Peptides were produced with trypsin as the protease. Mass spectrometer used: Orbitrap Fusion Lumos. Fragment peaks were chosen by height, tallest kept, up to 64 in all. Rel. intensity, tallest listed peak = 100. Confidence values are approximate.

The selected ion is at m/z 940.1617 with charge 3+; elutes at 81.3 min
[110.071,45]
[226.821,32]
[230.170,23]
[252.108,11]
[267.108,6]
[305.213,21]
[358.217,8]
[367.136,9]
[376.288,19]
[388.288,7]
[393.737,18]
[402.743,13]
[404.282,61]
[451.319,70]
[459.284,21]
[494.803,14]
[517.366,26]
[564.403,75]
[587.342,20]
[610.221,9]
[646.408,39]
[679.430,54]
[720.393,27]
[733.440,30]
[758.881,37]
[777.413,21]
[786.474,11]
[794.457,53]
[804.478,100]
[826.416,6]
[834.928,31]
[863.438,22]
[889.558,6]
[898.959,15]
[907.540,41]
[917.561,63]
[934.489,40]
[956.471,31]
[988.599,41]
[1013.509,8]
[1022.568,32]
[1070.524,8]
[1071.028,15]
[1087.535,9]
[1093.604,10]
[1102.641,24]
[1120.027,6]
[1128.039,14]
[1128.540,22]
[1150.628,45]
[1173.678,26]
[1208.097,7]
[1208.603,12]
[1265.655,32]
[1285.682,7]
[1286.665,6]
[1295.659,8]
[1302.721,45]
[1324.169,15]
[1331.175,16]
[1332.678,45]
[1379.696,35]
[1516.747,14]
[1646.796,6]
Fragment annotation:
451.319  y1
564.403  y2
679.430  y3
794.457  y4
907.540  y5
1022.568  y6
1093.604  y7
1150.628  y8
1265.655  y9
1379.696  y10
1516.747  y11
758.881  y11++
1208.097  y20++
404.282  b1
517.366  b2
646.408  b3
733.440  b4
804.478  b5
917.561  b6
988.599  b7
1102.641  b8
1173.678  b9
1302.721  b10
720.393  b11++
777.413  b12++
834.928  b13++
863.438  b14++
898.959  b15++
956.471  b16++
1070.524  b18++
1128.039  b19++
786.474  b5-H2O
1285.682  b10-NH3
826.416  b13-NH3++
376.288  a1
934.489  precursor-NH3+++
252.108  internal-HN
267.108  internal-EH
367.136  internal-HND
110.071  imm(H)
305.213  intact tag
1071.028  b18++ 13C
1128.540  b19++ 13C
1208.603  y20++ 13C
Candidate: [+304.2071]-VLESAIANAEHNDGADIDDLK[+304.2071]
P(correct): 0.99
Elemental formula: C108[13C]14H198N28[15N]4O43 | Calculated monoisotopic mass: 2817.4642 Da | Mass error: -0.3 ppm | Backbone bonds with an ion: 20 of 20 | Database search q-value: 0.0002 | Residues the ladder does not order: none